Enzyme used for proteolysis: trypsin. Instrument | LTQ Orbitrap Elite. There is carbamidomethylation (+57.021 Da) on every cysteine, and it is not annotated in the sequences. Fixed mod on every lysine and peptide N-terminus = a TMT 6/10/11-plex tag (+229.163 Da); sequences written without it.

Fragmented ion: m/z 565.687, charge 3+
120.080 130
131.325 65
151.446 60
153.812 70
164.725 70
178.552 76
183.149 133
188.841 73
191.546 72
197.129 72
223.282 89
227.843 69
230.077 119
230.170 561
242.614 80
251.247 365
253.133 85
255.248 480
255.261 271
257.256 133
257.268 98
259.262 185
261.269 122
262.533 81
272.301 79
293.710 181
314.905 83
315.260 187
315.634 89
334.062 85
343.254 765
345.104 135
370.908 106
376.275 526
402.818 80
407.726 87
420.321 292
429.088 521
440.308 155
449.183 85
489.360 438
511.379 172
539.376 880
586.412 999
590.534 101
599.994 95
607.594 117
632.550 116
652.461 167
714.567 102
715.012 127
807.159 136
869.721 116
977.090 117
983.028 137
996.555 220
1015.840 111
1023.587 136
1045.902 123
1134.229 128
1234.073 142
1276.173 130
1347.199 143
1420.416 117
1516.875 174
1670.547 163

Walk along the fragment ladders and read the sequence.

Precursor m/z 565.687, charge 3+, neutral mass 1694.039 Da.

y ions: C-terminus first, starting mass water plus a proton (19.018):
y1 376.275: +357.257 = K(+229.16)
y2 489.360: +113.085 = L/I
y3 586.412: +97.052 = P
The last y ion falls 1108.63 short of MH+, which corresponds to a gap, not read here

For the b series, read from the N-terminus and start from a proton (1.007):
b1 343.254: +342.247 = L/I with the terminal +229.16
b2 440.308: +97.054 = P
b3 539.376: +99.068 = V
b4 652.461: +113.085 = L/I
b? 996.555: +344.094 = a gap, not read here

Joining the ladders at b 996.555 and y 586.412: 113.09 = L/I

So far the sequence reads LPVL[gap 344.094]LPLK, with masses in place of the unread parts. Each L may be isoleucine.

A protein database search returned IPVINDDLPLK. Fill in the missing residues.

NDD accounts for the 344.094 gap (calc. 344.097).
The peptide's calculated mass is 1694.038 Da.

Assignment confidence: 0.99
Peak annotations: 376.275 [y1], 489.360 [y2], 586.412 [y3], 293.710 [y3++], 343.254 [b1], 440.308 [b2], 539.376 [b3], 652.461 [b4], 996.555 [b7], 315.260 [a1], 511.379 [a3], 345.104 [NDD internal], 230.170 [tag ion]